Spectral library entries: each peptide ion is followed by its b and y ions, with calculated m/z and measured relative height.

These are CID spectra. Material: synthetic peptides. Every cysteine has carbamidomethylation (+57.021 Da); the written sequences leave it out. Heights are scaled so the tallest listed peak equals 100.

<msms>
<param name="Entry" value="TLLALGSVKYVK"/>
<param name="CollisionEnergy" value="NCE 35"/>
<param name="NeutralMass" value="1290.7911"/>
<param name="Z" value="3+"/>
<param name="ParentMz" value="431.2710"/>
<masses>215.139 328.223 447.276 482.795 539.337 595.879</masses>
<heights>10 1 2 11 100 2</heights>
<assignment>"b2" "b3" "y8(2+)" "y9(2+)" "y10(2+)" "y11(2+)"</assignment>
</msms>

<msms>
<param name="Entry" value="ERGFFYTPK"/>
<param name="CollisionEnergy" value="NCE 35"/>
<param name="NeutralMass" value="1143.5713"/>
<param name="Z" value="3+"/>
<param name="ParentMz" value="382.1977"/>
<masses>147.113 173.110 244.166 245.624 254.642 286.151 319.158 328.176 343.172 345.213 400.690 401.710 430.221 451.214 490.241 499.740 508.277 637.309 655.345</masses>
<heights>16 10 10 3 31 5 36 34 5 43 41 5 3 7 28 17 100 10 9</heights>
<assignment>"y1" "y3(2+)" "y2" "b4(2+)" "y4(2+)" "b2" "b5(2+)" "y5(2+)" "b3" "y3" "b6(2+)" "y6(2+)" "y7(2+)" "b7(2+)" "b4" "b8(2+)" "y4" "b5" "y5"</assignment>
</msms>

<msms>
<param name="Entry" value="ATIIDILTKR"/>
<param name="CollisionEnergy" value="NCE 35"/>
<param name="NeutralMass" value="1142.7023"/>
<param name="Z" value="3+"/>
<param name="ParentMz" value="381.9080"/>
<masses>173.092 315.719 373.232 404.262 429.774 486.316 536.840</masses>
<heights>9 18 3 1 37 100 9</heights>
<assignment>"b2" "y5(2+)" "y6(2+)" "y3" "y7(2+)" "y8(2+)" "y9(2+)"</assignment>
</msms>

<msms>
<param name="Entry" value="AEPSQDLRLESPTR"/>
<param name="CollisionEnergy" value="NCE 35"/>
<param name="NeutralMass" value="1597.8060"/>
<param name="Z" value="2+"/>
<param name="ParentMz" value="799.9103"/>
<masses>373.219 429.743 460.251 486.285 543.799 589.294 699.870 702.378 764.392 897.442 971.563 1010.527 1139.569 1226.601 1424.702</masses>
<heights>2 1 24 35 1 3 100 8 1 2 6 1 19 2 2</heights>
<assignment>"y3" "y7(2+)" "y4" "y8(2+)" "y9(2+)" "y5" "y12(2+)" "y6" "y13(2+)" "b8" "y8" "b9" "b10" "b11" "b13"</assignment>
</msms>

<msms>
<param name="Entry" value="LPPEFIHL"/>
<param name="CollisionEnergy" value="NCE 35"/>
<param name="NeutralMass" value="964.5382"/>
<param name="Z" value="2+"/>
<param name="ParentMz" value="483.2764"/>
<masses>211.144 269.161 378.208 382.245 417.729 426.734 437.239 529.313 697.392 755.409 834.451 852.461</masses>
<heights>26 1 25 1 8 84 2 2 2 100 1 2</heights>
<assignment>"b2" "y2" "y6(2+)" "y3" "b7(2+)" "y7(2+)" "b4" "y4" "b6" "y6" "b7" "y7"</assignment>
</msms>

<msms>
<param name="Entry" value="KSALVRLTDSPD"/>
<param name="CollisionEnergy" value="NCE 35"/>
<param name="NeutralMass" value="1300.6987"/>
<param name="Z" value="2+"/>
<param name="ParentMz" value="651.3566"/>
<masses>216.134 231.098 287.171 318.130 328.216 384.758 400.255 402.198 433.157 435.282 451.733 492.795 499.324 508.275 534.204 536.311 543.793 584.838 587.309 655.425 768.509 803.389 869.557 902.458 984.584 1015.542 1071.616 1086.579 1173.611</masses>
<heights>3 47 1 33 2 1 6 4 5 4 2 22 11 2 5 21 4 47 6 3 15 43 16 47 83 19 59 45 100</heights>
<assignment>"b2" "y2" "b3" "y3" "b6(2+)" "b7(2+)" "b4" "y7(2+)" "y4" "b8(2+)" "y8(2+)" "b9(2+)" "b5" "y9(2+)" "y5" "b10(2+)" "y10(2+)" "b11(2+)" "y11(2+)" "b6" "b7" "y7" "b8" "y8" "b9" "y9" "b10" "y10" "y11"</assignment>
</msms>

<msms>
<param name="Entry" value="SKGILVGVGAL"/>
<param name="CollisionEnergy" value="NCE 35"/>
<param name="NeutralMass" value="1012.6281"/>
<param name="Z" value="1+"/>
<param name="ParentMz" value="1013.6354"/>
<masses>386.240 416.250 499.324 515.319 598.392 628.403 655.414 754.482 798.508 811.504 882.541</masses>
<heights>2 5 9 11 66 8 21 100 4 33 95</heights>
<assignment>"b4" "y5" "b5" "y6" "b6" "y7" "b7" "b8" "y9" "b9" "b10"</assignment>
</msms>

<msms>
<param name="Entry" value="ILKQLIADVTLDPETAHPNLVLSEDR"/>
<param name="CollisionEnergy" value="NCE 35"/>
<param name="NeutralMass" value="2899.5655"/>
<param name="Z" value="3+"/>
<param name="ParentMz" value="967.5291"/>
<masses>290.146 355.270 473.254 483.329 506.221 521.780 590.309 596.413 619.305 625.828 662.398 676.352 709.497 710.924 718.373 775.445 780.534 789.400 825.969 831.457 846.913 861.488 895.561 903.455 930.017 945.500 953.979 994.630 1003.513 1035.565 1042.553 1061.027 1095.677 1096.545 1141.641 1153.087 1179.612 1198.183 1208.761 1209.629 1250.649 1273.658 1306.221 1323.788 1337.706 1351.696 1363.734 1394.248 1549.884 1577.792 1692.819</masses>
<heights>1 2 1 11 3 3 4 8 3 2 2 5 17 5 4 1 18 100 2 2 10 7 12 32 14 5 22 11 24 2 27 35 6 71 4 23 7 1 7 28 3 23 5 22 7 2 8 1 1 11 1</heights>
<assignment>"y2" "b3" "y8(2+)" "b4" "y4" "y9(2+)" "y10(2+)" "b5" "y5" "y11(2+)" "b12(2+)" "y12(2+)" "b6" "b13(2+)" "y6" "b14(2+)" "b7" "y14(2+)" "b15(2+)" "y7" "y15(2+)" "b16(2+)" "b8" "y16(2+)" "b17(2+)" "y8" "y17(2+)" "b9" "y18(2+)" "b19(2+)" "y9" "y19(2+)" "b10" "y20(2+)" "b21(2+)" "y21(2+)" "y10" "b22(2+)" "b11" "y22(2+)" "y11" "y23(2+)" "b24(2+)" "b12" "y24(2+)" "y12" "b25(2+)" "y25(2+)" "b14" "y14" "y15"</assignment>
</msms>

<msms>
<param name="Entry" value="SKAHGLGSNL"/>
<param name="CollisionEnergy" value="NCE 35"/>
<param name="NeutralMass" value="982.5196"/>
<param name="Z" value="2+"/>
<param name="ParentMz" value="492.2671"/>
<masses>216.134 246.145 287.171 333.177 369.698 384.704 390.198 424.230 426.720 448.751 481.252 503.282 560.304 594.336 651.357 697.363 738.389 768.400 852.432</masses>
<heights>14 12 5 3 3 4 12 47 100 3 5 3 34 31 10 13 13 18 6</heights>
<assignment>"b2" "y2" "b3" "y3" "b8(2+)" "y8(2+)" "y4" "b4" "b9(2+)" "y9(2+)" "b5" "y5" "y6" "b6" "b7" "y7" "b8" "y8" "b9"</assignment>
</msms>